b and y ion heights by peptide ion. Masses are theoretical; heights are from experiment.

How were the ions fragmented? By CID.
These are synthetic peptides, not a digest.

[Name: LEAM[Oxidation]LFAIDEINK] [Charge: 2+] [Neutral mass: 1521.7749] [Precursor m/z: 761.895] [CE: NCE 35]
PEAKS
243.134 : 7 b2,
261.156 : 8 y2,
314.171 : 8 b3,
374.240 : 10 y3,
461.206 : 15 b4,
503.282 : 18 y4,
531.795 : 2 y9^2+,
574.291 : 22 b5,
605.313 : 3 y10^2+,
618.309 : 85 y5,
640.831 : 36 y11^2+,
705.353 : 4 y12^2+,
721.359 : 60 b6,
731.393 : 56 y6,
792.396 : 31 b7,
802.430 : 94 y7,
905.480 : 53 b8,
949.499 : 100 y8,
1020.507 : 17 b9,
1062.583 : 42 y9,
1149.550 : 13 b10,
1209.618 : 22 y10,
1262.634 : 19 b11,
1280.656 : 34 y11,
1376.677 : 9 b12

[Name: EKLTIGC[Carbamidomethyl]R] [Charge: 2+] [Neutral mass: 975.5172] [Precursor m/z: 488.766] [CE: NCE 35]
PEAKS
175.119 : 5 y1,
258.145 : 14 b2,
303.655 : 1 y5^2+,
335.150 : 15 y2,
360.197 : 3 y6^2+,
371.229 : 40 b3,
392.171 : 100 y3,
401.710 : 2 b7^2+,
424.245 : 27 y7^2+,
472.277 : 16 b4,
505.255 : 44 y4,
585.361 : 11 b5,
606.303 : 92 y5,
642.382 : 1 b6,
719.387 : 99 y6,
802.413 : 2 b7,
847.482 : 1 y7

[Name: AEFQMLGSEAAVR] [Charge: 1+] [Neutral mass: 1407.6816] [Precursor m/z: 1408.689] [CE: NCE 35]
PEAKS
416.262 : 6 y4,
545.304 : 2 y5,
607.254 : 3 b5,
632.336 : 2 y6,
689.358 : 5 y7,
720.339 : 3 b6,
777.360 : 2 b7,
802.442 : 4 y8,
864.392 : 2 b8,
933.482 : 7 y9,
993.435 : 3 b9,
1061.541 : 3 y10,
1064.472 : 3 b10,
1135.509 : 3 b11,
1208.609 : 100 y11,
1234.577 : 2 b12,
1337.652 : 1 y12

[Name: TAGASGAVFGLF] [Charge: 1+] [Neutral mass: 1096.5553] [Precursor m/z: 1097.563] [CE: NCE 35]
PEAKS
483.260 : 2 y4,
516.241 : 3 b7,
582.329 : 3 y5,
615.310 : 15 b8,
653.366 : 2 y6,
710.387 : 3 y7,
762.378 : 20 b9,
797.419 : 2 y8,
819.400 : 12 b10,
925.478 : 12 y10,
932.484 : 100 b11

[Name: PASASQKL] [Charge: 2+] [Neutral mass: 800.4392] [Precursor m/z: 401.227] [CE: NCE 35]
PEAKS
132.102 : 8 y1,
169.097 : 33 b2,
238.147 : 2 y4^2+,
256.129 : 9 b3,
260.197 : 10 y2,
327.166 : 27 b4,
335.680 : 21 b7^2+,
352.701 : 3 y7^2+,
388.255 : 12 y3,
414.198 : 6 b5,
475.287 : 18 y4,
542.257 : 19 b6,
546.325 : 15 y5,
633.357 : 100 y6,
670.352 : 19 b7,
704.394 : 21 y7